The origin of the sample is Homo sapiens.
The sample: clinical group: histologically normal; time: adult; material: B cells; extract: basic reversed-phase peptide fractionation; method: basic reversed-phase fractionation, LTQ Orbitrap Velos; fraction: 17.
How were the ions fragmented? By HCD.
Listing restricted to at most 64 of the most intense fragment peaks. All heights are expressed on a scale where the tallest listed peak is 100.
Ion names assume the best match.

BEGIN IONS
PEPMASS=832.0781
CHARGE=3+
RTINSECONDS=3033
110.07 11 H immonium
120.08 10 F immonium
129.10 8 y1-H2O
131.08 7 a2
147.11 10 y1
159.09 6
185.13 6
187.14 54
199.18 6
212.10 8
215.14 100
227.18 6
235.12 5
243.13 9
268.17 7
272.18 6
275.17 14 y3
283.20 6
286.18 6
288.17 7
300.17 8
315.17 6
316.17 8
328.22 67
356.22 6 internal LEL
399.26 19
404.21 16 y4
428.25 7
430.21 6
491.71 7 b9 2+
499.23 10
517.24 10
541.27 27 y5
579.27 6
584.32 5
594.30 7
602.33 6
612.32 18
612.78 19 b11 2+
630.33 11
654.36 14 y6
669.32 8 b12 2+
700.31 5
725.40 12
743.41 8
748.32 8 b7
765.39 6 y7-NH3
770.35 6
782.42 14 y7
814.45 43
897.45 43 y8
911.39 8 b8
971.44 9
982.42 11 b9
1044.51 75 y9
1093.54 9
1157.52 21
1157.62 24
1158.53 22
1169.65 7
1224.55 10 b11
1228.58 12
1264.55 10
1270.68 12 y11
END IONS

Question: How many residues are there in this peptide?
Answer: It contains 22 residues.

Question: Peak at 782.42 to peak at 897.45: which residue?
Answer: The match is aspartate (D): gap 115.03, residue mass 115.03.

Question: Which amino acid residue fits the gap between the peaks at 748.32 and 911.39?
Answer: Delta = 163.07; match: tyrosine (Y) (residue mass 163.06).

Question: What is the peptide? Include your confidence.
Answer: SAPHM[Oxidation]HAYALELLFDQLHEGAK
Probability: 0.99

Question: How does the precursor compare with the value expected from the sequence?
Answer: Calculated m/z 832.0776 implies an error of +0.6 ppm.

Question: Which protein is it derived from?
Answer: Protein-L-isoaspartate(D-aspartate) O-methyltransferase (PCMT1, P22061), residues 60 to 81.

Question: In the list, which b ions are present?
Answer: b7, b8, b9, b11 and b12.